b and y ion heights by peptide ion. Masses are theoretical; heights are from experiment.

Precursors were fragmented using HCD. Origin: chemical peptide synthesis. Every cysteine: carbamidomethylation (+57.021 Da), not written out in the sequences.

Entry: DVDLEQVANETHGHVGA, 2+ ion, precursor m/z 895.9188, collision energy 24
215.103(136) "b2"
330.130(641) "b3"
383.204(74) "y4"
440.225(259) "y5"
443.214(407) "b4"
572.256(358) "b5"
577.284(185) "y6"
610.294(74) "y12(2+)"
674.816(136) "y13(2+)"
678.332(308) "y7"
700.315(395) "b6"
731.358(210) "y14(2+)"
773.350(666) "b14(2+)"
788.871(308) "y15(2+)"
799.383(382) "b7"
807.374(259) "y8"
822.884(703) "b15(2+)"
838.405(160) "y16(2+)"
851.395(333) "b16(2+)"
870.420(210) "b8"
921.417(493) "y9"
992.454(999) "y10"
1091.523(407) "y11"
1113.506(86) "b10"
1219.581(222) "y12"
1348.624(160) "y13"
1351.612(62) "b12"

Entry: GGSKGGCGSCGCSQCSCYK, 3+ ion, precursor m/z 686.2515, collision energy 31
115.050(70) "b2"
147.113(310) "y1"
202.082(30) "b3"
302.629(50) "b7(2+)"
310.176(320) "y2"
330.177(50) "b4"
331.140(70) "b8(2+)"
374.656(140) "b9(2+)"
387.199(40) "b5"
423.168(60) "y6(2+)"
444.220(100) "b6"
454.671(60) "b10(2+)"
466.684(60) "y7(2+)"
470.207(310) "y3"
483.182(70) "b11(2+)"
546.699(120) "y8(2+)"
557.239(549) "y4"
563.197(50) "b12(2+)"
575.210(50) "y9(2+)"
604.251(230) "b7"
655.225(130) "y10(2+)"
661.272(290) "b8"
670.742(30) "b14(2+)"
717.269(949) "y5"
748.304(380) "b9"
794.274(50) "b16(2+)"
845.328(370) "y6"
908.335(160) "b10"
932.360(999) "y7"
965.356(230) "b11"
1000.363(30) "y18(2+)"
1092.391(270) "y8"
1125.387(90) "b12"
1149.412(460) "y9"
1212.419(30) "b13"
1309.443(70) "y10"

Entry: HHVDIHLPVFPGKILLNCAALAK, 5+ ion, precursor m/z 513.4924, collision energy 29
138.066(20) "b2(2+)"
147.113(240) "y1"
218.150(380) "y2"
275.125(110) "b2"
317.173(90) "y6(2+)"
331.234(200) "y3"
370.185(659) "b6(2+)"
402.271(719) "y4"
426.727(689) "b7(2+)"
456.939(170) "y13(3+)"
473.308(310) "y5"
475.254(230) "b8(2+)"
489.220(190) "b4"
524.788(999) "b9(2+)"
530.968(50) "b14(3+)"
568.663(80) "b15(3+)"
598.322(300) "b10(2+)"
602.305(120) "b5"
606.358(60) "b16(3+)"
633.339(210) "y6"
675.359(70) "b12(2+)"
684.905(310) "y13(2+)"
692.411(40) "y19(3+)"
739.363(180) "b6"
747.382(100) "y7"
795.949(80) "b14(2+)"
852.448(370) "b7"
860.466(70) "y8"
973.550(70) "y9"
1086.634(60) "y10"

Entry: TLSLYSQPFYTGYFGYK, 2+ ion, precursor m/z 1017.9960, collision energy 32
147.113(50) "y1"
215.139(360) "b2"
302.171(380) "b3"
310.176(60) "y2"
367.198(150) "y3"
415.255(70) "b4"
514.266(290) "y4"
578.318(50) "b5"
621.795(20) "y10(2+)"
665.350(20) "b6"
677.329(140) "y5"
734.351(290) "y6"
793.409(20) "b7"
835.398(280) "y7"
998.462(190) "y8"
1145.530(70) "y9"
1242.583(999) "y10"
1370.642(40) "y11"
1457.674(180) "y12"
1620.737(80) "y13"
1820.853(10) "y15"

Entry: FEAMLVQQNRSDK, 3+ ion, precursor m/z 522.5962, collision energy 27
147.113(20) "y1"
175.090(20) "y3(2+)"
277.118(210) "b2"
348.155(60) "b3"
438.220(30) "y7(2+)"
487.754(80) "y8(2+)"
544.296(160) "y9(2+)"
609.817(190) "y10(2+)"
619.316(20) "y5"
645.335(999) "y11(2+)"
709.856(230) "y12(2+)"
747.374(30) "y6"
875.433(70) "y7"
974.501(30) "y8"
1087.585(10) "y9"

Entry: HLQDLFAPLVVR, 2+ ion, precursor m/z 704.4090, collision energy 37
175.119(410) "y1"
251.150(999) "b2"
274.187(50) "y2"
373.256(50) "y3"
379.209(40) "b3"
413.216(20) "b7(2+)"
486.340(10) "y4"
494.236(160) "b4"
583.393(300) "y5"
607.320(50) "b5"
654.430(230) "y6"
754.388(30) "b6"
801.498(360) "y7"
825.425(70) "b7"
914.582(569) "y8"
1029.609(390) "y9"
1035.562(30) "b9"
1157.668(829) "y10"
1270.752(340) "y11"

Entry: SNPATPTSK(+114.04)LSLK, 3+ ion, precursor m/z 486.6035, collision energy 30
147.113(270) "y1"
202.082(949) "b2"
260.197(110) "y2"
347.229(220) "y3"
395.245(50) "y6(2+)"
460.313(210) "y4"
494.295(709) "y8(2+)"
544.819(370) "y9(2+)"
628.864(939) "y11(2+)"
702.451(100) "y5"
789.483(300) "y6"
890.531(160) "y7"
987.583(999) "y8"
1088.631(260) "y9"
1159.668(100) "y10"

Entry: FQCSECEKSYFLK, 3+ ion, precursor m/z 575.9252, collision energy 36
147.113(999) "y1"
260.197(619) "y2"
276.134(509) "b2"
393.231(30) "y6(2+)"
407.265(280) "y3"
436.165(60) "b3"
537.768(190) "y8(2+)"
570.329(200) "y4"
578.724(20) "b9(2+)"
602.289(70) "y9(2+)"
645.805(180) "y10(2+)"
657.361(410) "y5"
725.821(250) "y11(2+)"
785.456(260) "y6"
914.498(170) "y7"
1074.529(250) "y8"
1203.571(130) "y9"
1290.604(90) "y10"

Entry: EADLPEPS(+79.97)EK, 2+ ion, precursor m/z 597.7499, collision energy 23
147.113(30) "y1"
201.087(60) "b2"
316.114(230) "b3"
383.655(120) "y6(2+)"
429.198(140) "b4"
540.207(190) "y4"
655.293(30) "b6"
766.302(999) "y6"
879.386(70) "y7"
994.413(100) "y8"

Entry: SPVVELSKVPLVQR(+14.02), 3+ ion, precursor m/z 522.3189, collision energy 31
185.092(140) "b2"
189.135(30) "y1"
284.160(140) "b3"
313.703(370) "y5(2+)"
317.193(30) "y2"
363.237(20) "y6(2+)"
383.229(50) "b4"
416.262(140) "y3"
420.745(20) "b8(2+)"
427.285(10) "y7(2+)"
470.279(10) "b9(2+)"
470.801(30) "y8(2+)"
512.271(70) "b5"
527.343(60) "y9(2+)"
529.346(120) "y4"
591.864(130) "y10(2+)"
625.356(80) "b6"
626.398(999) "y5"
641.398(230) "y11(2+)"
690.932(160) "y12(2+)"
712.388(50) "b7"
725.467(130) "y6"
739.459(20) "y13(2+)"
840.483(40) "b8"
853.562(40) "y7"
939.551(40) "b9"
940.594(70) "y8"
1053.678(20) "y9"
1182.720(10) "y10"